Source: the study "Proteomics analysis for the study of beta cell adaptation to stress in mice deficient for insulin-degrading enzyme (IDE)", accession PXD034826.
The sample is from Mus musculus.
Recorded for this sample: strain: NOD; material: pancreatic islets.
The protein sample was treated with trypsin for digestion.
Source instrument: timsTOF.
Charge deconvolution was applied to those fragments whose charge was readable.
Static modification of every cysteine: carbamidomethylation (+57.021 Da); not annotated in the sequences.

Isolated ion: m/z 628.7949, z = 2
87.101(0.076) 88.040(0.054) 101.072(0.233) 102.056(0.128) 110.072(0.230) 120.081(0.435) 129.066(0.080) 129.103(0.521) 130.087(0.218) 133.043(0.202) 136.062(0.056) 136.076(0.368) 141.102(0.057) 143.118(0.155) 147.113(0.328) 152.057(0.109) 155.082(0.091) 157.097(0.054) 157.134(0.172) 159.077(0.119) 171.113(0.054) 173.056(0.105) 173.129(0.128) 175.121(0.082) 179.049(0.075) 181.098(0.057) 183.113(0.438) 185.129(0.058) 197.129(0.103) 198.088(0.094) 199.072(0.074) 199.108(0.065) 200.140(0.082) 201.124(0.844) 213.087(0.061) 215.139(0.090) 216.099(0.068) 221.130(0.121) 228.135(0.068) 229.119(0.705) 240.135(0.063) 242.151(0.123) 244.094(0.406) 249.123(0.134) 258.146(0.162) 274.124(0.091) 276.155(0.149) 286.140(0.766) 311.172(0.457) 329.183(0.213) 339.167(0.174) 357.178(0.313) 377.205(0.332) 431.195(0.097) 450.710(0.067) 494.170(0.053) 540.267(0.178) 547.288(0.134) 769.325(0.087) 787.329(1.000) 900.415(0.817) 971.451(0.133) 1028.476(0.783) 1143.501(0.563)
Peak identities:
147.113	y1 +K
276.155	y2 +E
377.205	y3 +T
540.267	y4 +Y
787.329	y6 +CS
900.415	y7 +L
450.710	y7^2
971.451	y8 +A
1028.476	y9 +G
1143.501	y10 +D
229.119	b2 +LD
286.140	b3 +G
357.178	b4 +A
129.103	y1-H2O
130.087	y1-NH3
769.325	y6-H2O
339.167	b4-H2O
201.124	a2
258.146	a3
329.183	a4
101.072	int. GA-CO
129.066	int. GA
157.134	int. AL-CO
173.056	int. DG
185.129	int. AL
242.151	int. GAL
244.094	int. DGA
274.124	int. LC
88.040	immonium D
102.056	immonium E
133.043	immonium C(cam)
136.076	immonium Y
Proposed peptide: LDGALCSYTEK
Reliability: confident, 99%
Mods: only the fixed ones; Theoretical neutral mass: 1255.5755 Da; Explained intensity: 72%; Bond coverage: 9 of 10; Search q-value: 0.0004; Order not fixed by the main ion series: C6-S7